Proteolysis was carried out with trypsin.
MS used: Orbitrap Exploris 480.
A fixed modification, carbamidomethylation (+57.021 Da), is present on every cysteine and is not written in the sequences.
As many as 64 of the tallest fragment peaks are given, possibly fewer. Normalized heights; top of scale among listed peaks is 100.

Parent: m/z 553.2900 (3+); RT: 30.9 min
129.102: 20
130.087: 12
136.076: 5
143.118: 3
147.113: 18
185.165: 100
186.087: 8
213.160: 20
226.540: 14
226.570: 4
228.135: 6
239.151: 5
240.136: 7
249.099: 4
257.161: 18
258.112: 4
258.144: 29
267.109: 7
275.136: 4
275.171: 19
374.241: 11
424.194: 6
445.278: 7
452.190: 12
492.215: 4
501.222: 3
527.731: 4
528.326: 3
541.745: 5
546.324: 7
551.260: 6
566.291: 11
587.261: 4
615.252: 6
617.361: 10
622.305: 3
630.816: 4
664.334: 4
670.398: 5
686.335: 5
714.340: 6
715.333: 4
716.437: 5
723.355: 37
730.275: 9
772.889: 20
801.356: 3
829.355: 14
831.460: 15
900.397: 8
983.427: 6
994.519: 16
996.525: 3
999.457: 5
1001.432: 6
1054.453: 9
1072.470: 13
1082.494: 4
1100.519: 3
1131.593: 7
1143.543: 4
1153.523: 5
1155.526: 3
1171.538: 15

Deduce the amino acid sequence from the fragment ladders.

The precursor, m/z 553.2900 with charge state 3+, has neutral mass 1656.848 Da.

y series, read from the C-terminus, starting from water plus a proton (19.018):
y1 147.113: +128.095 = K
y2 275.171: +128.058 = Q
y3 374.241: +99.070 = V
y4 445.278: +71.037 = A
y5 546.324: +101.046 = T
y6 617.361: +71.037 = A
y7 716.437: +99.076 = V
y8 831.460: +115.023 = D
y9 994.519: +163.059 = Y
y10 1131.593: +137.074 = H
From the final y ion to the whole peptide (MH+): 526.26 = an unread stretch

b series, read from the N-terminus, beginning at a proton (1.007):
b2 213.160: +212.153 = a gap consistent with L/I + V
b 664.334: +451.174 = an unread stretch

Between the cleavages of b 213.160 and y 1131.593, by the precursor mass: 314.11 = an unread stretch

Together the steps give [212.153][314.11]HYDVATAVQK, with each open stretch written as its mass.

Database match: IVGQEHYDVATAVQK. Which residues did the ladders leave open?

Gap 212.153 -> IV (212.152)
Gap 314.11 -> GQE (314.123)
Peptide mass: 1656.847 Da (calculated).

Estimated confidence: almost certain, 99%
Peaks accounted for:
147.113 → y1
275.171 → y2
374.241 → y3
445.278 → y4
546.324 → y5
617.361 → y6
716.437 → y7
831.460 → y8
994.519 → y9
1131.593 → y10
566.291 → y10 2+
630.816 → y11 2+
723.355 → y13 2+
772.889 → y14 2+
213.160 → b2
664.334 → b6
129.102 → y1-H2O
130.087 → y1-NH3
257.161 → y2-H2O
258.144 → y2-NH3
622.305 → y11-NH3 2+
686.335 → y12-NH3 2+
714.340 → y13-H2O 2+
185.165 → a2
186.087 → internal GQ
228.135 → internal VQ
249.099 → internal EH-H2O
267.109 → internal EH
452.190 → internal GQEH
136.076 → imm. Y